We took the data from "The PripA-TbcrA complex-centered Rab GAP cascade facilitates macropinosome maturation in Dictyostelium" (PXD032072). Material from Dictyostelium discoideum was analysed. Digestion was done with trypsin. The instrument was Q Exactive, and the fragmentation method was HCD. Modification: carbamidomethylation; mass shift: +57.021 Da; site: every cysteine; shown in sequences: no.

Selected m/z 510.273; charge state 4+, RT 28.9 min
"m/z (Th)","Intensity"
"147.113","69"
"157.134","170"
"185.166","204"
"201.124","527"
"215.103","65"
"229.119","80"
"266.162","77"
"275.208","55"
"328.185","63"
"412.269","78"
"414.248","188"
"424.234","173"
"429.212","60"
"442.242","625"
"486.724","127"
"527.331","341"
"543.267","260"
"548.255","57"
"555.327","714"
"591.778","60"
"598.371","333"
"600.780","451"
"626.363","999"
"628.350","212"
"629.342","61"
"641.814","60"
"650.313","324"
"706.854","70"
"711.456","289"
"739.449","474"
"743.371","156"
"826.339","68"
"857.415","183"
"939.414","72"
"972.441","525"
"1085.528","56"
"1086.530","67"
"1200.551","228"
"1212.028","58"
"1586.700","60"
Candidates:
- RPTSIALVDLDNDSEHKK 99%
Mods: none
Elemental formula: C86H144N26O31
Share of listed intensity explained: 91%
Cleavages seen: 13 of 17
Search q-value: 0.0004
Protein: H/ACA ribonucleoprotein complex subunit 2 (nola2, Q54H53)
Protein's organism: Dictyostelium discoideum
Measured neutral mass: 2037.063 Da
Residues the ladder does not order: R1-S4, S14-E15
Fragment assignments: b6 = 626.363; b5 = 555.327; b4 = 442.242; int. SI = 201.124; y8 = 972.441; b7 = 739.449; y10++ = 600.780; a5 = 527.331; a6 = 598.371; y11++ = 650.313; a7 = 711.456; y9++ = 543.267; y10 = 1200.551; y5 = 628.350; a4 = 414.248; y7 = 857.415; b4-H2O = 424.234; y6 = 743.371; y8++ = 486.724; int. DL = 229.119; y3 = 412.269; int. HK = 266.162; y12++ = 706.854; y1 = 147.113; y9 isotope = 1086.530; int. VD = 215.103; int. LVD = 328.185; y7++ = 429.212; y10-H2O++ = 591.778; y9 = 1085.528; y2 = 275.208